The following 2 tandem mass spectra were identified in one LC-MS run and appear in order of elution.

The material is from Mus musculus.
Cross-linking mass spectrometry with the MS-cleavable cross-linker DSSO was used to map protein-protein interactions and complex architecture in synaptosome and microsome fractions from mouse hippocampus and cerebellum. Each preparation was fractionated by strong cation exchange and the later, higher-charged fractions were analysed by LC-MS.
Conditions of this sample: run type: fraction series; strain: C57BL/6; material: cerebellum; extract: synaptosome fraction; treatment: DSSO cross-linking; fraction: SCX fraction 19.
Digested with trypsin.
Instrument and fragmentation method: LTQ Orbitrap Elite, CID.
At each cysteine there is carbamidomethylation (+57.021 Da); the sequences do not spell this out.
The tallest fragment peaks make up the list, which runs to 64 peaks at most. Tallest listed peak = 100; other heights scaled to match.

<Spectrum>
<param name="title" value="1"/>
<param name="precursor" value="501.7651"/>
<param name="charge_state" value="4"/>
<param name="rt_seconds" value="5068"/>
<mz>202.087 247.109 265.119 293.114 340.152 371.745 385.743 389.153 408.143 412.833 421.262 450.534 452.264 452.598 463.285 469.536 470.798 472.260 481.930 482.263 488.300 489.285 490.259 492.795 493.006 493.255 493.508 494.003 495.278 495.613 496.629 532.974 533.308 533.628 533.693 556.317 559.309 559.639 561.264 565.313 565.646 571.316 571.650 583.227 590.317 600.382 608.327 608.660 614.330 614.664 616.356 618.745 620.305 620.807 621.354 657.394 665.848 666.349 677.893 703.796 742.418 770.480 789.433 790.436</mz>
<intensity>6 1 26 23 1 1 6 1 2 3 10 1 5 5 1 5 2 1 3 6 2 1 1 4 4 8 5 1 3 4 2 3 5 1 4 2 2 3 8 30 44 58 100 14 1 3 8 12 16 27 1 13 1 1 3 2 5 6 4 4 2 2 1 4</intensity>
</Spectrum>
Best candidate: YES(+27.99)LELCRPVLQQGRK
Assignment confidence: very likely
Lower-ranked matches: none
Theoretical neutral mass: 2003.0258 Da | Bonds covered: 9 of 15
Assigned peaks:
265.12  a2
293.11  b2
408.14  b3
452.26  y11³⁺
452.60  y11³⁺ 13C
463.29  y8²⁺
488.30  y4
495.28  y12³⁺
495.61  y12³⁺ 13C
532.97  y13³⁺
533.31  y13³⁺ 13C
571.32  y14³⁺
571.65  y14³⁺ 13C
614.33  y15³⁺
614.66  y15³⁺ 13C
616.36  y5
621.35  y10²⁺
677.89  y11²⁺
742.42  y12²⁺
790.44  y13-NH3²⁺

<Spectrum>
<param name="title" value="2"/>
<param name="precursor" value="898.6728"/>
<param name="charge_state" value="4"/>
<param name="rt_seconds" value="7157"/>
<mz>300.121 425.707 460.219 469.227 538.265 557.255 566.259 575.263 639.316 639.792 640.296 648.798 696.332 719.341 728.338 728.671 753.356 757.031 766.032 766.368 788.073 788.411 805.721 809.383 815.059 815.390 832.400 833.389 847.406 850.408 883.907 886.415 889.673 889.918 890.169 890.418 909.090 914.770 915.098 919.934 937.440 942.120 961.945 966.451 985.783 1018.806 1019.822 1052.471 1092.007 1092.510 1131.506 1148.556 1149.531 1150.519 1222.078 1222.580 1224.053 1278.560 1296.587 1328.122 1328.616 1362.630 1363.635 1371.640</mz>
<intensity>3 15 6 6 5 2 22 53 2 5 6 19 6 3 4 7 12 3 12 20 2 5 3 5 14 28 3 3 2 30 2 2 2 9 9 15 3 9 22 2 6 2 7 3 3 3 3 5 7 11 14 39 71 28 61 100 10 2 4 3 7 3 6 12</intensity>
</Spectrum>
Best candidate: LREAEEEFWQNQHPQPYIFPDSPGGTSFER
Assignment confidence: very likely
Lower-ranked matches: none
Theoretical neutral mass: 3590.6491 Da | Bonds covered: 11 of 29 | Organism: Mus musculus | Specificity: one end was not made by the enzyme
Assigned peaks:
300.12  PDS internal
425.71  y8²⁺
460.22  y9-H2O²⁺
469.23  y9²⁺
538.27  y4
566.26  y11-H2O²⁺
575.26  y11²⁺
639.32  y5
639.79  y12-H2O²⁺
640.30  y12-H2O²⁺ 13C
648.80  y12²⁺
696.33  y6
728.34  b17³⁺
728.67  b17³⁺ 13C
753.36  y7
766.03  b18³⁺
766.37  b18³⁺ 13C
815.06  b19³⁺
815.39  b19³⁺ 13C
832.40  y8-H2O
833.39  y8-NH3
847.41  b20³⁺
850.41  y8
890.42  y16-H2O²⁺
914.77  b22³⁺
915.10  b22³⁺ 13C
937.44  y9
961.95  b15²⁺
1018.81  b26³⁺
1052.47  y10
1092.01  b17²⁺
1092.51  b17²⁺ 13C
1131.51  y11-H2O
1148.56  b18²⁺
1149.53  y11
1222.08  b19²⁺
1222.58  b19²⁺ 13C
1296.59  y12
1328.12  b21²⁺
1328.62  b21²⁺ 13C
1362.63  b22-H2O²⁺
1371.64  b22²⁺